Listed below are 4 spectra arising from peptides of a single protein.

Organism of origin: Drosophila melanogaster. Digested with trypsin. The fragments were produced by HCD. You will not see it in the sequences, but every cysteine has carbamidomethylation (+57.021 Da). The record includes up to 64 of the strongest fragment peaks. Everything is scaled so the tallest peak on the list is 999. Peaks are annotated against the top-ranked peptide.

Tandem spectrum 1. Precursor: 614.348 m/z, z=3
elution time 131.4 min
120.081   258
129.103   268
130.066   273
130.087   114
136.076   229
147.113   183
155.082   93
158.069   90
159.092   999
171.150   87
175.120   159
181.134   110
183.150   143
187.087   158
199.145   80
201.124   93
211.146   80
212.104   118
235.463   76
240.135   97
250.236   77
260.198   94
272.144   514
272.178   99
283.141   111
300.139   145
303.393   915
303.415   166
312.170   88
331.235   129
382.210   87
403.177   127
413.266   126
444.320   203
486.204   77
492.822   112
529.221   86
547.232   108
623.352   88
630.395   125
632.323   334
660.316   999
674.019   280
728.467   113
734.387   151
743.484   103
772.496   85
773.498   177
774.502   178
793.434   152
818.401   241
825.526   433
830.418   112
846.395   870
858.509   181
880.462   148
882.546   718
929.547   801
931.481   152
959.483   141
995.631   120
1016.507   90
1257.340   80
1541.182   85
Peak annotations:
  129.103 y1-H2O
  130.087 y1-NH3
  147.113 y1
  155.082 int(GP)
  159.092 Imm-W
  201.124 int(SI)
  212.104 int(PN)
  260.198 y2
  283.141 int(PNA)
  331.235 y3
  382.210 int(LGPN)
  403.177 b3
  413.266 y8^2+
  444.320 y4
  529.221 b5-H2O
  547.232 b5
  632.323 a6
  660.316 b6
  728.467 y7
  818.401 a7
  825.526 y8
  846.395 b7
  882.546 y9
  931.481 a8
  959.483 b8
  995.631 y10
  1016.507 b9
Match: RMDGSIWLGPNAVLALK
Reliability: 99%
Alternatives: none in contention

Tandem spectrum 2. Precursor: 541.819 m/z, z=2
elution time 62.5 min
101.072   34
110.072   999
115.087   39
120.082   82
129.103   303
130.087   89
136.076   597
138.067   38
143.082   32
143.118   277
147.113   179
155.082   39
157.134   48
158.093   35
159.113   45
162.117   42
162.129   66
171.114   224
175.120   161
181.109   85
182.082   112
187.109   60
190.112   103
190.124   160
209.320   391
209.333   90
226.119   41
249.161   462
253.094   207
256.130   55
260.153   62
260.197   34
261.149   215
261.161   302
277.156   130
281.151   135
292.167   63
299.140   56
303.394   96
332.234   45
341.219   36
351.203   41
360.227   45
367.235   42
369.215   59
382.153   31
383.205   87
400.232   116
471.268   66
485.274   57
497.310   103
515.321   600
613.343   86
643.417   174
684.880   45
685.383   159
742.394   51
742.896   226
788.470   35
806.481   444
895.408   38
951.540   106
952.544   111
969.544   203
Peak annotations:
  129.103 y1-H2O
  130.087 y1-NH3
  136.076 Imm-Y
  147.113 y1
  249.161 a2
  256.130 int(PGT)
  260.197 y2
  277.156 b2
  369.215 int(PGTL)
  485.274 y8^2+
  497.310 y5-H2O
  515.321 y5
  643.417 y6
  788.470 y7-H2O
  806.481 y7
  951.540 y8-H2O
  952.544 y8-H2O iso1
  969.544 y8
Match: IYYKPGTLK
Reliability: 99%
Alternatives: none in contention

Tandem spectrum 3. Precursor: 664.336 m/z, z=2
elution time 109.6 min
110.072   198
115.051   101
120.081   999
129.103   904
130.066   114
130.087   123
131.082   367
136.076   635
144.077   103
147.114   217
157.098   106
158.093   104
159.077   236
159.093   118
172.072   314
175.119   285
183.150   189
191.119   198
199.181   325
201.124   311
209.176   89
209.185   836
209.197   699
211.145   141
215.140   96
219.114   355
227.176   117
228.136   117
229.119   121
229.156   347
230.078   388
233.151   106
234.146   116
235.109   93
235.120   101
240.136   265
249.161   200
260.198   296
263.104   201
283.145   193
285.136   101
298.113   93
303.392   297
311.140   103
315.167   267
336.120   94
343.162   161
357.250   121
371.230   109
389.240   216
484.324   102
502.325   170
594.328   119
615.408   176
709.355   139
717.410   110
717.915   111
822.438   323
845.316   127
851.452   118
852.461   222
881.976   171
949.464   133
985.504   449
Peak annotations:
  115.051 b2
  120.081 Imm-F
  129.103 y1-H2O
  130.087 y1-NH3
  136.076 Imm-Y
  147.114 y1
  230.078 b3
  234.146 y2
  315.167 a4
  343.162 b4
  594.328 y5
  709.355 y6
  822.438 y7
  985.504 y8
Match: GGDIYLDFNVSK
Reliability: 99%
Alternatives: none in contention

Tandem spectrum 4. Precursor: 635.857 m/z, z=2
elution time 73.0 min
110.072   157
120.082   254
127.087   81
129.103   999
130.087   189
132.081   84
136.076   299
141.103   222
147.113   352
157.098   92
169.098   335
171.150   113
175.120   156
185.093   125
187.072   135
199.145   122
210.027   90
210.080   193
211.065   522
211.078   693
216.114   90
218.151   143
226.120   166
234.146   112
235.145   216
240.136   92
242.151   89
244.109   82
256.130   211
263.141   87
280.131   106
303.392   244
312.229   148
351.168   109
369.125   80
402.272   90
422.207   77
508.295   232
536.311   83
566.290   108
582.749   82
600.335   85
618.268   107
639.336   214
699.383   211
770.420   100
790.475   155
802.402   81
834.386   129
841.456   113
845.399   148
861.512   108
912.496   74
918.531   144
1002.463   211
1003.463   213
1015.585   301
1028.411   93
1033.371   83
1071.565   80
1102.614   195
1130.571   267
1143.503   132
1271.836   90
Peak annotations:
  129.103 y1-H2O
  130.087 y1-NH3
  141.103 a2
  147.113 y1
  169.098 b2
  218.151 y2
  226.120 int(PGA)
  256.130 b3
  402.272 y4
  508.295 y11^2+
  600.335 y13^2+
  790.475 y8
  861.512 y9
  918.531 y10
  1015.585 y11
  1102.614 y12
Match: APSPGATSSLAIAK
Reliability: 99%
Alternatives: none in contention

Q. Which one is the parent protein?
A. L-2-hydroxyglutarate dehydrogenase, mitochondrial (L2HGDH, Q9VJ28).

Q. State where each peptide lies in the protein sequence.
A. IYYKPGTLK (95-103), GGDIYLDFNVSK (204-215), RMDGSIWLGPNAVLALK (306-322), APSPGATSSLAIAK (428-441).

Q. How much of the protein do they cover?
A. Coverage 11% (52/455 residues).